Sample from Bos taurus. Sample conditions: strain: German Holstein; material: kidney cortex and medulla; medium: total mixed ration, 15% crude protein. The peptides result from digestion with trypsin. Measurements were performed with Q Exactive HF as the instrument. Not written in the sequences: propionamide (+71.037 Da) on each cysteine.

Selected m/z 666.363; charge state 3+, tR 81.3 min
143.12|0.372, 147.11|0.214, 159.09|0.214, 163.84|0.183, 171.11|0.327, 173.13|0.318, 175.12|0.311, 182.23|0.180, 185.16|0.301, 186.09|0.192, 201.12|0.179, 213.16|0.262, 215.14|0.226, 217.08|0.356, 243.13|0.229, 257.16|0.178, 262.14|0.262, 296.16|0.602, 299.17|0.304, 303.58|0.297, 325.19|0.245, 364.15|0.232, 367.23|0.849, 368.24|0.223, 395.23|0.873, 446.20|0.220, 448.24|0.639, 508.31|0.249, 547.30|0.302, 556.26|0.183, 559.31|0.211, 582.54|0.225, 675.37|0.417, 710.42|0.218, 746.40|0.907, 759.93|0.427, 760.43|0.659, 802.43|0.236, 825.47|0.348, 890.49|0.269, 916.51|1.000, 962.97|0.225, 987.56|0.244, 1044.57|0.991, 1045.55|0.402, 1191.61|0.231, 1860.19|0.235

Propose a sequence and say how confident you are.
{"[Gln->pyro-Glu]-QLAVLGAGLM[Oxidation]GAGIAQVSVDK": "near certain"}

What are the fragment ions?
143.12,AV-CO internal
147.11,y1
171.11,AV internal
185.16,VL-CO internal
186.09,GAG internal
213.16,VL internal
262.14,y2
296.16,b3
299.17,AQV internal
367.23,a4
395.23,b4
448.24,y4
508.31,b5
547.30,y5
675.37,y6
746.40,y7
916.51,y9
1044.57,y11
1191.61,y12

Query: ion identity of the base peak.
Ion: y9. m/z: 916.51. Corresponds to the last 9 residues (GIAQVSVDK), charge 1+.

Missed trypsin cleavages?
Zero.

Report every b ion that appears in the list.
b3, b4 and b5.